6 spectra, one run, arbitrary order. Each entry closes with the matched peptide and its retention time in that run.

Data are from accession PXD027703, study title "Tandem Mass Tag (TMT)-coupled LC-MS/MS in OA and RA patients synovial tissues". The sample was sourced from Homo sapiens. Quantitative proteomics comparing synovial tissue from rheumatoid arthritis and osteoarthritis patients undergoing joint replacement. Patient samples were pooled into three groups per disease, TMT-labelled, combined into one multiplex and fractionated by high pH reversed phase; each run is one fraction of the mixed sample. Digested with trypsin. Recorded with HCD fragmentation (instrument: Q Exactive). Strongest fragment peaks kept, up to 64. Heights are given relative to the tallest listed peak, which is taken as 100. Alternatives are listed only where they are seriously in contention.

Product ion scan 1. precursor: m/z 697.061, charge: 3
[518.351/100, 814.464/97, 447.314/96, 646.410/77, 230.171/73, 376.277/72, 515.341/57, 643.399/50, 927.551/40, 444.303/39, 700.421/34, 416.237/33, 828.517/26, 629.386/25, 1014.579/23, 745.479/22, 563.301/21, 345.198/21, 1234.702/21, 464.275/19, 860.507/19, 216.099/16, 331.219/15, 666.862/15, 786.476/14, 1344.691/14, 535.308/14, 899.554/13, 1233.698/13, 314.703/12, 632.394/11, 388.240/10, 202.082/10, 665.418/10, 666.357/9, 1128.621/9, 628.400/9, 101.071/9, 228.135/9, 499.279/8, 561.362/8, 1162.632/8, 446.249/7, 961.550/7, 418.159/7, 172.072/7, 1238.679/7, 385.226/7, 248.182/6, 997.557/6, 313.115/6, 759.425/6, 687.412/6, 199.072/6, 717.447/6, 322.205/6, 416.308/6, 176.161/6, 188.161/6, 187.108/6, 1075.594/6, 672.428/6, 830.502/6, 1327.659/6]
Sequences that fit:
* [TMT6plex]-TIAQGNLSNTDVQAAK[TMT6plex] (very high)
Marked peaks: 376.277 is y1; 447.314 is y2; 518.351 is y3; 646.410 is y4; 745.479 is y5; 860.507 is y6; 961.550 is y7; 1075.594 is y8; 1162.632 is y9; 331.219 is b1; 444.303 is b2; 515.341 is b3; 643.399 is b4; 700.421 is b5; 814.464 is b6; 927.551 is b7; 1014.579 is b8; 1128.621 is b9; 1344.691 is b11; 628.400 is y4-H2O; 629.386 is y4-NH3; 997.557 is b8-NH3; 416.308 is a2; 672.428 is a5; 899.554 is a7; 172.072 is internal GN; 202.082 is internal SN; 216.099 is internal NT; 228.135 is internal NL; 418.159 is internal SNTD; 101.071 is imm. Q; 230.171 is tag ion
Probable second peptide in the scan: [TMT6plex]-DAFPVAGQK[TMT6plex] [z=2] - 416.237 is b2; 563.301 is b3; 632.394 is y4; 759.425 is b5; 828.517 is y6
RT (min): 26.9

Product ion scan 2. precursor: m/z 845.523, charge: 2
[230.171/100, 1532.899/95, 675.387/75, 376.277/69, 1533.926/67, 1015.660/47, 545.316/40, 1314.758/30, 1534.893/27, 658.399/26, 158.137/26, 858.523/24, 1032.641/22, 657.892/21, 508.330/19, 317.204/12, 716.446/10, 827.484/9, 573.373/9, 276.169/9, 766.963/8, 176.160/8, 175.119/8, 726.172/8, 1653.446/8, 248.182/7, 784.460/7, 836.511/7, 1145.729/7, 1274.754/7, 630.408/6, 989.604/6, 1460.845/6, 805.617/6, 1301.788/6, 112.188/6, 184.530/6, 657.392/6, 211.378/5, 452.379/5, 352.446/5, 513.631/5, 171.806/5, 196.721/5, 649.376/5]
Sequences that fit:
* [TMT6plex]-SVEIK[TMT6plex]PSDK[TMT6plex] (very high)
Marked peaks: 376.277 is y1; 675.387 is y4; 1032.641 is y5; 1145.729 is y6; 573.373 is y6^2+; 1274.754 is y7; 317.204 is b1; 545.316 is b3; 658.399 is b4; 1015.660 is b5; 508.330 is b5^2+; 1314.758 is b8; 657.892 is b8^2+; 649.376 is b8-NH3^2+; 630.408 is a4; 836.511 is precursor-H2O^2+; 230.171 is tag ion
RT (min): 22.9

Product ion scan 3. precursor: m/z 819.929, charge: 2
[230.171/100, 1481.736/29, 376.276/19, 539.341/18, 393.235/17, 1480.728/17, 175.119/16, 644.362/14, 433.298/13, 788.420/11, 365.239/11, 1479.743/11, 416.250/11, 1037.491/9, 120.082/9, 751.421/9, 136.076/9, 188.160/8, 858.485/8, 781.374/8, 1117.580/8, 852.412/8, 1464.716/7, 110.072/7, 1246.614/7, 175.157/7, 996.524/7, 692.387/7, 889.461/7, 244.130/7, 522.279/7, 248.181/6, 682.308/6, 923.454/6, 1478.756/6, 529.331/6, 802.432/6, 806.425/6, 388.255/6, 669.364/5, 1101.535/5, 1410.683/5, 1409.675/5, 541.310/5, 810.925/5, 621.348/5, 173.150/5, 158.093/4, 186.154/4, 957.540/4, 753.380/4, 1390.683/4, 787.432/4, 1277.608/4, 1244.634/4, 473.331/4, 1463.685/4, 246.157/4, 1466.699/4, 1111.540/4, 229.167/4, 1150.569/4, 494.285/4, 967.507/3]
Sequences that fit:
* [TMT6plex]-YEC[Carbamidomethyl]VAANLVGSAR (very high)
Marked peaks: 175.119 is y1; 246.157 is y2; 787.432 is y8; 858.485 is y9; 957.540 is y10; 1117.580 is y11; 1246.614 is y12; 393.235 is b1; 522.279 is b2; 682.308 is b3; 781.374 is b4; 852.412 is b5; 923.454 is b6; 1037.491 is b7; 1150.569 is b8; 1464.716 is b12; 158.093 is y1-NH3; 365.239 is a1; 494.285 is a2; 753.380 is a4; 810.925 is precursor-H2O^2+; 244.130 is internal VGS; 136.076 is imm. Y; 230.171 is tag ion
RT (min): 37.0

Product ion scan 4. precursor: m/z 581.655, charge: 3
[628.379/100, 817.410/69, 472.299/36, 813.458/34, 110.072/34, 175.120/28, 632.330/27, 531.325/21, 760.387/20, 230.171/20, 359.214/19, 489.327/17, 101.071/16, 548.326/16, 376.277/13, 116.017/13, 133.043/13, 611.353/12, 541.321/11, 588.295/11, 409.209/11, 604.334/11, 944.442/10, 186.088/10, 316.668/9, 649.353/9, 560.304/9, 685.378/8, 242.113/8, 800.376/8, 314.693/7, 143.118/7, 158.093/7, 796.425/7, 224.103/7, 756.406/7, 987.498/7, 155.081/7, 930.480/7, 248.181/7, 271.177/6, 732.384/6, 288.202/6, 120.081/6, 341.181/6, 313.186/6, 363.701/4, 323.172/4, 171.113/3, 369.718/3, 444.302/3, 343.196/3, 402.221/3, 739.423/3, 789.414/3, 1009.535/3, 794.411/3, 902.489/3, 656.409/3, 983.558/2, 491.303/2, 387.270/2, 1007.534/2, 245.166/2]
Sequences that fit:
* [TMT6plex]-ELC[Carbamidomethyl]QGLGQPGSVLR (very high)
Marked peaks: 175.120 is y1; 288.202 is y2; 387.270 is y3; 531.325 is y5; 628.379 is y6; 314.693 is y6^2+; 813.458 is y8; 983.558 is y10; 359.214 is b1; 472.299 is b2; 632.330 is b3; 760.387 is b4; 817.410 is b5; 930.480 is b6; 987.498 is b7; 158.093 is y1-NH3; 271.177 is y2-NH3; 611.353 is y6-NH3; 739.423 is y7-NH3; 369.718 is y7-H2O^2+; 796.425 is y8-NH3; 800.376 is b5-NH3; 444.302 is a2; 604.334 is a3; 789.414 is a5; 143.118 is internal GL-CO; 155.081 is internal PG; 171.113 is internal GL; 186.088 is internal QG; 224.103 is internal PGS-H2O; 242.113 is internal PGS; 341.181 is internal PGSV; 101.071 is imm. Q; 133.043 is imm. C(cam); 230.171 is tag ion
RT (min): 33.8

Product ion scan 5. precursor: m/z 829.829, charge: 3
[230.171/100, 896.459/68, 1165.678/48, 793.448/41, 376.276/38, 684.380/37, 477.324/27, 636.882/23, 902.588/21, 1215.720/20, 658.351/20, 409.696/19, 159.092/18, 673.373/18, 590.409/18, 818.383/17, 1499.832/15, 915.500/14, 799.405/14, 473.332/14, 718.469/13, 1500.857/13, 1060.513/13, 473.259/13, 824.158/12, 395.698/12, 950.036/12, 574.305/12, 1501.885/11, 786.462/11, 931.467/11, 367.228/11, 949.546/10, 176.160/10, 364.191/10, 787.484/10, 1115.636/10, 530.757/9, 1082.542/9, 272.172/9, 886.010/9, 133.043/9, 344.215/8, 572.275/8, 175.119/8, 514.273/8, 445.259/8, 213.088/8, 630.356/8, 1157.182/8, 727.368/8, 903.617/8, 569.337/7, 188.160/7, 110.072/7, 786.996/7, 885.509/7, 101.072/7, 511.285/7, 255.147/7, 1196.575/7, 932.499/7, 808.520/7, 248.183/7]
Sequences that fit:
* [TMT6plex]-NETVIEK[TMT6plex]PTDALQITK[TMT6plex] (very high)
Marked peaks: 376.276 is y1; 477.324 is y2; 590.409 is y3; 718.469 is y4; 902.588 is y6; 1215.720 is y9; 786.996 is y10^2+; 344.215 is b1; 473.259 is b2; 574.305 is b3; 673.373 is b4; 786.462 is b5; 915.500 is b6; 636.882 is b7^2+; 793.448 is b10^2+; 885.509 is b12^2+; 949.546 is b13^2+; 445.259 is a2; 824.158 is precursor-NH3^3+; 101.072 is imm. Q; 230.171 is tag ion; 886.010 is b12^2+ M+1
RT (min): 37.2

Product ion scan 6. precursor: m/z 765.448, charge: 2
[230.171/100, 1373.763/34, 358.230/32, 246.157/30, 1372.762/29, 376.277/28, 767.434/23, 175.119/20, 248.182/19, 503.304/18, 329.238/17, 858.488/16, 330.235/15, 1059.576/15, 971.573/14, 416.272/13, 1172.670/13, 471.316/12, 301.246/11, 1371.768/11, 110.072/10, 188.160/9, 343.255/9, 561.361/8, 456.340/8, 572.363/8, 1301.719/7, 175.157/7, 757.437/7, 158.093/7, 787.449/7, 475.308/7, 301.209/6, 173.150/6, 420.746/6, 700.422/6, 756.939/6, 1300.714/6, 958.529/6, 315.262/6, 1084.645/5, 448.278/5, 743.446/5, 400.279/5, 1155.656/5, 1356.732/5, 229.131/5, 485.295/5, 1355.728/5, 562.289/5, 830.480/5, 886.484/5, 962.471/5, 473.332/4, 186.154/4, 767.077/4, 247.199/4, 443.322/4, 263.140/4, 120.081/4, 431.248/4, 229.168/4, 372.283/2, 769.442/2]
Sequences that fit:
* [TMT6plex]-QITQSALLAEAR (very high)
Marked peaks: 175.119 is y1; 246.157 is y2; 743.446 is y7; 830.480 is y8; 958.529 is y9; 1059.576 is y10; 1172.670 is y11; 358.230 is b1; 471.316 is b2; 572.363 is b3; 700.422 is b4; 787.449 is b5; 858.488 is b6; 971.573 is b7; 1084.645 is b8; 158.093 is y1-NH3; 229.131 is y2-NH3; 1155.656 is y11-NH3; 769.442 is b5-H2O; 330.235 is a1; 443.322 is a2; 756.939 is precursor-NH3^2+; 230.171 is tag ion; 757.437 is precursor-NH3^2+ M+1
RT (min): 32.6